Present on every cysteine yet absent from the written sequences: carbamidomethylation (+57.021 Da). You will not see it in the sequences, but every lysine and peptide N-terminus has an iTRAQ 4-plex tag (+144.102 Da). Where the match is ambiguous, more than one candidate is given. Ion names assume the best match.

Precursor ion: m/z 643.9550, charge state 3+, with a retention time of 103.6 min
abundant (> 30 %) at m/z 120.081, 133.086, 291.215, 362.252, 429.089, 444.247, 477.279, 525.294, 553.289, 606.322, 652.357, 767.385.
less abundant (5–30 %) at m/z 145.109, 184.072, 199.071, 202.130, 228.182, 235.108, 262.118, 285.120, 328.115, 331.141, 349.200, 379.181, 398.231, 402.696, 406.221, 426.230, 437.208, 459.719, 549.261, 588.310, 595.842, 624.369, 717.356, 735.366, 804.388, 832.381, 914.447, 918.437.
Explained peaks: 291.215 is y1, 362.252 is y2, 477.279 is y3, 606.322 is y4, 735.366 is y5, 202.130 is b1, 349.200 is b2, 406.221 is b3, 553.289 is b4, 652.357 is b5, 767.385 is b6, 914.447 is b7, 588.310 is y4-H2O, 717.356 is y5-H2O, 804.388 is y6-H3PO4, 402.696 is y6-H3PO4++, 918.437 is y7-H3PO4, 459.719 is y7-H3PO4++, 525.294 is a4, 624.369 is a5, 262.118 is internal-FN, 120.081 is imm. F, 145.109 is whole tag
Call: GFGFVDFNS(ph)EEDAK (99%)
PTMs: phosphorylation on S9
Calculated mass: 1928.8437 Da
Matched intensity: 72%
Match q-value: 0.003
Source protein: Nucleolin (NCL, P19338)
Location: 611-624

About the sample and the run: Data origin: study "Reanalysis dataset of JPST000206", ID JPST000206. Sample from Homo sapiens. Conditions of this sample: strain: HCT116; material: cells; extract: IMAC phosphopeptide enrichment; itraq mix: metastatic clone (116, 117) and non-metastatic parent clone (114, 115). Protein cleavage by trypsin. Run on LTQ Orbitrap Velos.